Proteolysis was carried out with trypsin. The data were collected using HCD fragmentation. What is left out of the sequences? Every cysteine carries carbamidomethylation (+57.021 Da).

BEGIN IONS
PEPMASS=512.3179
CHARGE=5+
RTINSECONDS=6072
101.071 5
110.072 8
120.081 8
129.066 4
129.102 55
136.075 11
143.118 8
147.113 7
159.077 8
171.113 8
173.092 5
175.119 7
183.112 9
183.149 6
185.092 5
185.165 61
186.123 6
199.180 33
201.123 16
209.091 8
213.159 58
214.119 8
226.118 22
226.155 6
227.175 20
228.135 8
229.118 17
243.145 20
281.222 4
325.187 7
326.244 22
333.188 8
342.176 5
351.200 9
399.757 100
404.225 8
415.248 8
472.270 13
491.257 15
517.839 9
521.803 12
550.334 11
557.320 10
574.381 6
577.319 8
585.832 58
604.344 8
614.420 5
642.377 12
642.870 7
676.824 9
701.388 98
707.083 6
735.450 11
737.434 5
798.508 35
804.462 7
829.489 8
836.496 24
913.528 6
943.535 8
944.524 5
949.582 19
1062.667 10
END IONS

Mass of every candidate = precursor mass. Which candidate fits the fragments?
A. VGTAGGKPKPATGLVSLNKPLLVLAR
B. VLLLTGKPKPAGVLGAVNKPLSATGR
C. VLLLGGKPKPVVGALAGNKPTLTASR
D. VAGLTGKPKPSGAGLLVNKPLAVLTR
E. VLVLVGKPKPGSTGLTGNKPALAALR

B, that is, VLLLTGKPKPAGVLGAVNKPLSATGR.

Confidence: 0.99
Labelled peaks: 101.071 int(AG-28); 129.066 int(AG); 143.118 int(LG-28); 159.077 int(TG); 171.113 int(LG); 173.092 int(AT); 175.119 y(1); 183.112 int(LS-18); 185.165 a(2); 186.123 int(GK); 199.180 int(LL-28); 201.123 int(LS); 213.159 b(2); 214.119 int(VN); 226.118 int(PAG); 226.155 int(KP); 227.175 int(LL); 228.135 int(AGV); 243.145 int(NK); 325.187 int(PAGV); 326.244 b(3); 333.188 y(3); 342.176 int(GAVN); 351.200 y(7)^2+; 404.225 y(4); 415.248 y(8)^2+; 472.270 y(9)^2+; 491.257 y(5); 521.803 y(10)^2+; 550.334 int(PKPAGV); 557.320 y(11)^2+; 577.319 y(12)-17^2+; 585.832 y(12)^2+; 604.344 y(6); 642.377 y(13)^2+; 701.388 y(7); 707.083 y(22)^3+; 804.462 y(17)^2+; 829.489 y(8); 943.535 y(9)